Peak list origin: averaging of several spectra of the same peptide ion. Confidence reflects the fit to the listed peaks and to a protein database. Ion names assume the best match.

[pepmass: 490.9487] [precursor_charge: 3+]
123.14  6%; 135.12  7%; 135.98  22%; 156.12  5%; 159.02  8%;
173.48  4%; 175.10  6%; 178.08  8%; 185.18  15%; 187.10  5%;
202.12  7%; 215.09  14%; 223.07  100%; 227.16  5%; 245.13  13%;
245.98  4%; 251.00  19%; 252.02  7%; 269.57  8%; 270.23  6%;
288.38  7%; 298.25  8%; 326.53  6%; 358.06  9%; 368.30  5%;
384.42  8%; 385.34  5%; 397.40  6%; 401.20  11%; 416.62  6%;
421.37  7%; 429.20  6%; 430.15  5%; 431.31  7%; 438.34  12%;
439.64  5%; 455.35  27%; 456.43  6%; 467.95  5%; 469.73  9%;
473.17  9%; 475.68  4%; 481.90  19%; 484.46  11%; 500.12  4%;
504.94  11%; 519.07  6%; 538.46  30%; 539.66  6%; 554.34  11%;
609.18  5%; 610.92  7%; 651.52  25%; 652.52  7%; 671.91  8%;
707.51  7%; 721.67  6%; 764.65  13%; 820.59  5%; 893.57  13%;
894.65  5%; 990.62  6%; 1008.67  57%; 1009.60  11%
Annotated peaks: 135.98 (immonium Y), 175.10 (y1+), 223.07 (a2+), 251.00 (b2+), 288.38 (y2+), 384.42 (y3-NH3+), 401.20 (y3+), 438.34 (y7-H2O++), 504.94 (y8++), 538.46 (y4+), 554.34 (y9++), 610.92 (y10++), 651.52 (y5+), 652.52 (y5+ 13C), 707.51 (b6+), 764.65 (y6+), 820.59 (b7+), 893.57 (y7+), 894.65 (y7+ 13C), 1008.67 (y8+), 1009.60 (y8+ 13C)
Best hit: SYLVDEILHLLR
How sure: high, 99%
Formula: C68H111N17O19; Monoisotopic mass: 1469.8242 Da; Stretches of unproven order: S1-Y2

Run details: Sample: Zea mays. These are HCD spectra. The fragment scans are low resolution (about ±0.5 m/z).